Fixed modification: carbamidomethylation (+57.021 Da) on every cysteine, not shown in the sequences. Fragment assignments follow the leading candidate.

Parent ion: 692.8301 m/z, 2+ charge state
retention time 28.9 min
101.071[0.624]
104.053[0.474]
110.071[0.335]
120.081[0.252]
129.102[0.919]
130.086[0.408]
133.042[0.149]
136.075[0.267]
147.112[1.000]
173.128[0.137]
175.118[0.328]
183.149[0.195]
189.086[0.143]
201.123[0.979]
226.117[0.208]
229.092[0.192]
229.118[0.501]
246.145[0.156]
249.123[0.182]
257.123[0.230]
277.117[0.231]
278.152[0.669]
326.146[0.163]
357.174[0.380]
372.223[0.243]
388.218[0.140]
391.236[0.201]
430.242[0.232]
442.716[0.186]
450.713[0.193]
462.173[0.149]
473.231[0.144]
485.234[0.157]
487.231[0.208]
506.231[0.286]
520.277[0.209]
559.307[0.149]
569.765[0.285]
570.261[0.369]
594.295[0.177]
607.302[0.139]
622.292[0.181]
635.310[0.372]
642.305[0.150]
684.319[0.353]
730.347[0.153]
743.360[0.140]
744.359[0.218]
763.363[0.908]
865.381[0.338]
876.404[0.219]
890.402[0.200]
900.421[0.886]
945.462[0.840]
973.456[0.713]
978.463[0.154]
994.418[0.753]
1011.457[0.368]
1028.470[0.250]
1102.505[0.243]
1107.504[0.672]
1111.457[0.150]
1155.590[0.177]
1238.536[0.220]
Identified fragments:
147.112 → y1 +K
278.152 → y2 +M
391.236 → y3 +L
520.277 → y4 +E
635.310 → y5 +D
763.363 → y7 +GA
900.421 → y8 +H
450.713 → y8++
1028.470 → y9 +Q
229.118 → b2 +DL
357.174 → b3 +Q
485.234 → b4 +Q
622.292 → b5 +H
865.381 → b8 +GAD
994.418 → b9 +E
1107.504 → b10 +L
1238.536 → b11 +M
129.102 → y1-H2O
130.086 → y1-NH3
1011.457 → y9-NH3
506.231 → y9-NH3++
569.765 → y10-H2O++
570.261 → y10-NH3++
201.123 → a2
594.295 → a5
684.319 → parent-NH3++
257.123 → internal QQ
101.071 → Q immonium
104.053 → M immonium
110.071 → H immonium
ID: DLQQHGADELMK
Probability: 99%
PTMs: none | Error: +0.3 ppm | Protein: Arp2/3 complex 34 kDa subunit (LOC116308718, A0A6P8J5R1) | Protein positions: 62-73 | Measured neutral mass: 1383.646 Da | Order not fixed by the main ion series: D1-L2, G6-A7

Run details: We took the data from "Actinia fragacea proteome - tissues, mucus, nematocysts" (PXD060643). Derived from Actinia fragacea. The sample: material: nematocysts; extract: SDT buffer protein extract, trypsin digest. The digest was prepared with trypsin. MS/MS acquired on Q Exactive HF.